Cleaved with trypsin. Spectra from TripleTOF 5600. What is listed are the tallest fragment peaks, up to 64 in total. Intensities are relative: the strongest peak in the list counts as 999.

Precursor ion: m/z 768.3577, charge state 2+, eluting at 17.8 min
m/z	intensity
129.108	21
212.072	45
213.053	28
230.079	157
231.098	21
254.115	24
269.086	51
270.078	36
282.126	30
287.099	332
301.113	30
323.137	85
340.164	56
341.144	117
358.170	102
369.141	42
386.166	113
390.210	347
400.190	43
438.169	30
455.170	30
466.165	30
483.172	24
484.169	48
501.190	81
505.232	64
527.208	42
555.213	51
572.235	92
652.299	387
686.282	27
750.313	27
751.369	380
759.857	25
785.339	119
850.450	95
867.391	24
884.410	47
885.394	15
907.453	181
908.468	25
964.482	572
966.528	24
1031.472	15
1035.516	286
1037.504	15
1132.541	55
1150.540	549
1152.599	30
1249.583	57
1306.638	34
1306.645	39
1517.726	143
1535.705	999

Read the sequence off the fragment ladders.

With m/z 768.3577 and charge 2+, the precursor has a neutral mass of 1534.701 Da.

Stepping through the y ions from the C-terminus, beginning from water plus a proton (19.018):
y? 390.210: +371.192 = an unread stretch
y? 505.232: +115.022 = D
y? 652.299: +147.067 = F
y? 751.369: +99.070 = V
y? 850.450: +99.081 = V
y? 907.453: +57.003 = G
y? 964.482: +57.029 = G
y? 1035.516: +71.034 = A
y? 1150.540: +115.024 = D
y? 1306.638: +156.098 = tentatively R, or G + V, order unknown
Whole peptide (MH+) minus the last y ion: 229.07 = tentatively D + N, order unknown

Take a proton (1.007) as the start and read the b series from the N-terminus:
b2 230.079: +229.072 = tentatively D + N, order unknown
b3 287.099: +57.020 = G
b4 386.166: +99.067 = V
b5 501.190: +115.024 = D
b6 572.235: +71.045 = A
b? 686.282: +114.047 = perhaps N, or G + G
b? 785.339: +99.057 = V
b? 884.410: +99.071 = V
b? 1031.472: +147.062 = F

The steps fix (229.072 Da)GVDAGGVVFD(371.192 Da), where a mass stands for residues that they leave open.

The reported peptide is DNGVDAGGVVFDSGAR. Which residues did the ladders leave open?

The gap of 229.072 is DN, calculated 229.070.
The gap of 371.192 is SGAR, calculated 371.192.
Calculated mass 1534.701 Da; observed 1534.701 Da.

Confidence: 99%
Ion assignments:
213.053 b2-NH3
230.079 b2
269.086 b3-H2O
287.099 b3
301.113 int. DAGG
358.170 a4
369.141 b4-NH3
386.166 b4
390.210 y4
484.169 b5-NH3
501.190 b5
505.232 y5
555.213 b6-NH3
572.235 b6
652.299 y6
686.282 b8
751.369 y7
759.857 parent-NH3²⁺
785.339 b9
850.450 y8
867.391 b10-NH3
884.410 b10
907.453 y9
964.482 y10
1031.472 b11
1035.516 y11
1132.541 y12-H2O
1150.540 y12
1306.638 y14
1535.705 parent